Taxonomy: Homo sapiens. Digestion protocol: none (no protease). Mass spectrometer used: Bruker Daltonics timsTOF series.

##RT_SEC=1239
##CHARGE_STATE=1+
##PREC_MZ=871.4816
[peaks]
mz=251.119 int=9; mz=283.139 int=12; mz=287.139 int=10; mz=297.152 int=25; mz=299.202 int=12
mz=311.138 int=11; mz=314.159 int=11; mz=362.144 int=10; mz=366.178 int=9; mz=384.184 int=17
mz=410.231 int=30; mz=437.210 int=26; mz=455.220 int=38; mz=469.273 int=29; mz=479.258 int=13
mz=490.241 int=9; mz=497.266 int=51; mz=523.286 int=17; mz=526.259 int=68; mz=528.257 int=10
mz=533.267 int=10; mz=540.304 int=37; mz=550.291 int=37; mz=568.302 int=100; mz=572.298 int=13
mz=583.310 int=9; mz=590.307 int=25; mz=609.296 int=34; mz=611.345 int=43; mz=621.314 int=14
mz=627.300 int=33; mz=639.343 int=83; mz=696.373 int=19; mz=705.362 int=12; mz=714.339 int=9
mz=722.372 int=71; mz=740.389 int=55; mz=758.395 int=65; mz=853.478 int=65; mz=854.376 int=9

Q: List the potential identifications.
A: LPAQSAATL
ID confidence: 99%
Runners-up: none

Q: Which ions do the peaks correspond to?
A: PAQ internal at 297.152, PAQS internal at 384.184, b4 at 410.231, PAQSA internal at 455.220, a5 at 469.273, b5-H2O at 479.258, b5 at 497.266, PAQSAA internal at 526.259, a6 at 540.304, b6-H2O at 550.291, b6 at 568.302, y6-H2O at 572.298, y6 at 590.307, a7 at 611.345, b7 at 639.343, b8-H2O at 722.372, b8 at 740.389, y8 at 758.395

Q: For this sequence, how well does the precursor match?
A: That is an error of -7.8 ppm, since the calculated m/z is 871.4884.

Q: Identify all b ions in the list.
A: b4, b5, b6, b7 and b8.